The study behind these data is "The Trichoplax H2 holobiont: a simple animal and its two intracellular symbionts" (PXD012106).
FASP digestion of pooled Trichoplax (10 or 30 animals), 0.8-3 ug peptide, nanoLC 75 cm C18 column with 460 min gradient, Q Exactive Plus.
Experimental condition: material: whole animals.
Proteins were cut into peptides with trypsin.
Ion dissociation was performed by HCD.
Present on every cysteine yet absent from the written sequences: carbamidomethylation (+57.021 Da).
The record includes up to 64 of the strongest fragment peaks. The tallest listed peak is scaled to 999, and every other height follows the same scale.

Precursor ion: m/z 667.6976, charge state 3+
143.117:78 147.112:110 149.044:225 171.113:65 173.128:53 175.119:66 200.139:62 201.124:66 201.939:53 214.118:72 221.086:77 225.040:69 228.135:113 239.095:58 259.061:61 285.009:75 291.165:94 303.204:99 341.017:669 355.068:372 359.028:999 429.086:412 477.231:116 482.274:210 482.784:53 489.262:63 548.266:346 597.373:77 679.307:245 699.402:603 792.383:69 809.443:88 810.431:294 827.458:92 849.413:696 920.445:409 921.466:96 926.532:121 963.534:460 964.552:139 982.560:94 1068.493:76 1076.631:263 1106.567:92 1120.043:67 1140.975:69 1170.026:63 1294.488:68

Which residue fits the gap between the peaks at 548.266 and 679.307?
A gap of 131.041 fits methionine (M), residue mass 131.040.

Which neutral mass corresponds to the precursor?
That works out to 2000.071 Da: (m/z − 1.00728) × 3.

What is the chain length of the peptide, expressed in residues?
Residues: 22.

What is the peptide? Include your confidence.
GKGGVVVNLASVAGLMAGEGSK (0.99)

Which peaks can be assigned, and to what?
mz,ion
849.41,y9
963.53,y21-H2O²⁺
920.45,y10
548.27,y6
679.31,y7
964.55,b11-H2O
477.23,y5
228.14,int(VAG)
147.11,y1
982.56,b11
291.17,y3
1106.57,y12
597.37,b7
214.12,int(GGV)
792.38,y8
482.78,b11-H2O²⁺